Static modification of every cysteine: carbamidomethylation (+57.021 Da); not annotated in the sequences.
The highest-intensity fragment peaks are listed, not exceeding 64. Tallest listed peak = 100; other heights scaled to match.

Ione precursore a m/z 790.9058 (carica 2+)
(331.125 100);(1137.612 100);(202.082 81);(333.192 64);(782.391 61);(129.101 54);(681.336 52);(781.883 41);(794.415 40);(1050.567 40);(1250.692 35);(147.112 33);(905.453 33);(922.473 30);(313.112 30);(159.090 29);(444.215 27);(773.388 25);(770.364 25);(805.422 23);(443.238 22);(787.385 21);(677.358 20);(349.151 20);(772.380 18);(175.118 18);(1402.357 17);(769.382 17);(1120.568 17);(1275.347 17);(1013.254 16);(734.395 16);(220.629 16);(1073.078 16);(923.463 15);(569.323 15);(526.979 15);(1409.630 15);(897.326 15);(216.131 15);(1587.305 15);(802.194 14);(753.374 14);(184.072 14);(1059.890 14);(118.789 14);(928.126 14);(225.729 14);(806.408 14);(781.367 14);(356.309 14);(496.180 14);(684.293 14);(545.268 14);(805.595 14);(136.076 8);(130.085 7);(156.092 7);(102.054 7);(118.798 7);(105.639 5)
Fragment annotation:
  102.054 Imm-E
  129.101 y1-H2O
  130.085 y1-NH3
  136.076 Imm-Y
  147.112 y1
  159.090 Imm-W
  184.072 b2-H2O
  202.082 b2
  313.112 b3-H2O
  331.125 b3
  333.192 y2
  349.151 internal GYQ
  443.238 y3-H2O
  444.215 b4
  681.336 y5
  769.382 b7-H2O
  770.364 b7-NH3
  782.391 prec-NH3²⁺
  787.385 b7
  794.415 y6
  905.453 y7-NH3
  922.473 y7
  1050.567 y8
  1120.568 b10
  1137.612 y9
  1250.692 y10
Top candidate: NSEISKQLGYQWK
Certainty: 99%
Molecular formula: C71H109N19O22 | Intensity explained: 64% | Backbone bonds with an ion: 10 of 12 | Measured neutral mass: 1579.797 Da | Residues the ladder does not order: N1-S2, G9-Y10

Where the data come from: The sample: run type: standard. Fragmentation: HCD. No biological sample was used; the peptides were synthesised.